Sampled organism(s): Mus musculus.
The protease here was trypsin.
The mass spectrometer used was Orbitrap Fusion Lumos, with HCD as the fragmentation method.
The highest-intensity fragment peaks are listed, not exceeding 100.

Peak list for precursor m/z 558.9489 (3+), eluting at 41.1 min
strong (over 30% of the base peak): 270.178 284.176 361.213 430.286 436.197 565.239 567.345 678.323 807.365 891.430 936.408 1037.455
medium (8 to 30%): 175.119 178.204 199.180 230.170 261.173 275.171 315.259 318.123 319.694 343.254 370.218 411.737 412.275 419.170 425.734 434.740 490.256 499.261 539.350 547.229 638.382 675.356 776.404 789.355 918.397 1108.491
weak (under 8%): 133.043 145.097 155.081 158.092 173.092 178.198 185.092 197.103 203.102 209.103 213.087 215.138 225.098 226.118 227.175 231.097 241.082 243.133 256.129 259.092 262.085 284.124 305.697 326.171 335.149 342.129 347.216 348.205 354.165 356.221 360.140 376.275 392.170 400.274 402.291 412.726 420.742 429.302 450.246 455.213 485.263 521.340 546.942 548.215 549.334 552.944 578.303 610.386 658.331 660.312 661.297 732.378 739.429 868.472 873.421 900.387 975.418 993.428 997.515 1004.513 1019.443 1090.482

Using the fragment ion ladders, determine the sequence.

Precursor: m/z 558.9489; charge: 3+; neutral mass: 1673.825 Da.

y ladder as read from the C-terminus, with water plus a proton (19.018) as the base:
y1 175.119: +156.101 = R
y2 335.149: +160.030 = C(+57.02)
y3 436.197: +101.048 = T
y4 565.239: +129.042 = E
y5 678.323: +113.084 = L/I
y6 807.365: +129.042 = E
y7 936.408: +129.043 = E
y8 1037.455: +101.047 = T
y9 1108.491: +71.036 = A
Beyond the last y ion, up to the whole peptide (MH+): 566.34 = an unread stretch

Starting from a proton (1.007), the b series reads from the N-terminus:
b1 343.254: +342.247 = L/I with the terminal +229.16
b2 430.286: +87.032 = S
b3 567.345: +137.059 = H
b4 638.382: +71.037 = A
b5 739.429: +101.047 = T
b6 868.472: +129.043 = E
b7 997.515: +129.043 = E

The match is the peptide [+229.1629]-ISHATEELETC[+57.0215]R. Its calculated mass is 1673.825 Da. Caveat: nothing in these steps tells L from I.

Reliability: confident, 99%
Fragment annotation:
y(1)	175.119
y(2)	335.149
y(3)	436.197
y(4)	565.239
y(5)	678.323
y(6)	807.365
y(7)	936.408
y(8)	1037.455
y(9)	1108.491
b(1)	343.254
b(2)	430.286
b(3)	567.345
b(3)++	284.176
b(4)	638.382
b(4)++	319.694
b(5)	739.429
b(5)++	370.218
b(6)	868.472
b(6)++	434.740
b(7)	997.515
b(7)++	499.261
y(1)-NH3	158.092
y(2)-NH3	318.123
y(3)-NH3	419.170
y(4)-H2O	547.229
y(4)-NH3	548.215
y(5)-H2O	660.312
y(5)-NH3	661.297
y(6)-H2O	789.355
y(7)-H2O	918.397
y(8)-H2O	1019.443
y(9)-H2O	1090.482
b(2)-H2O	412.275
b(3)-H2O	549.334
b(3)-H2O++	275.171
b(5)-H2O++	361.213
b(6)-H2O++	425.734
b(7)-H2O++	490.256
a(1)	315.259
a(2)	402.291
a(3)	539.350
a(4)	610.386
parent-H2O+++	552.944
int AT-CO	145.097
int AT-H2O	155.081
int AT	173.092
int SH-CO	197.103
int TE-CO	203.102
int HA	209.103
int TE-H2O	213.087
int EL-CO	215.138
int SH	225.098
int TE	231.097
int EE-H2O	241.082
int EL	243.133
int EE	259.092
int TC[+57.0215]	262.085
int TEE-H2O	342.129
int TEE	360.140
imm. C(cam)	133.043
tag ion	230.170